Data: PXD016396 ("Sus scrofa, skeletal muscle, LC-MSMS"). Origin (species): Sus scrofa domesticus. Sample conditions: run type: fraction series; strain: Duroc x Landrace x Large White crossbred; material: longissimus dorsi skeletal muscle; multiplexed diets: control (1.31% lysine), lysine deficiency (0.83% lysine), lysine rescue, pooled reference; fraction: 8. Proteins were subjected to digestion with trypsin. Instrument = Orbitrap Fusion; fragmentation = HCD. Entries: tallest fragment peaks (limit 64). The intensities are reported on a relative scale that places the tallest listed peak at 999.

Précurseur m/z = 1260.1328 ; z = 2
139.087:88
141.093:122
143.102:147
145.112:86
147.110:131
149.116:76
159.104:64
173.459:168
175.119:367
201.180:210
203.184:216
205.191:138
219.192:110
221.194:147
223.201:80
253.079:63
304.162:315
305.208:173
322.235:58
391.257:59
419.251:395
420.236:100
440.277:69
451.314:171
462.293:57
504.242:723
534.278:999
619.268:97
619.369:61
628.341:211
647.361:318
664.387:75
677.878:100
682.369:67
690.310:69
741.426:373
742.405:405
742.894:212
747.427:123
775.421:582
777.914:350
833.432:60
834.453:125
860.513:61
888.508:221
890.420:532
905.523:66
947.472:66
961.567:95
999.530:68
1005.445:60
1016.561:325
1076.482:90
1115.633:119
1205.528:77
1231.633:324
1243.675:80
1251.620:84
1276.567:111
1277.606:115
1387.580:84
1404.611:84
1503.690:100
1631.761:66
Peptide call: (+304.21)-NDLQLQVQAEADSLADAEER, firm, 99%
Calculated monoisotopic mass: 2518.2454 Da | Matched intensity: 55% | Bonds covered: 17 of 19 | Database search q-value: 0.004 | Observed mass: 2518.251 Da | Residues the ladder does not order: S13-L14, A17-E18
Peak annotations: 175.12 (y1) | 304.16 (y2) | 504.24 (y4) | 619.27 (y5) | 690.31 (y6) | 890.42 (y8) | 1005.45 (y9) | 1076.48 (y10) | 1205.53 (y11) | 1276.57 (y12) | 1404.61 (y13) | 1503.69 (y14) | 1631.76 (y15) | 419.25 (b1) | 534.28 (b2) | 647.36 (b3) | 775.42 (b4) | 888.51 (b5) | 1016.56 (b6) | 1115.63 (b7) | 1243.68 (b8) | 1387.58 (y13-NH3) | 999.53 (b6-NH3) | 391.26 (a1) | 619.37 (a3) | 747.43 (a4) | 860.51 (a5) | 1251.62 (parent-NH3++)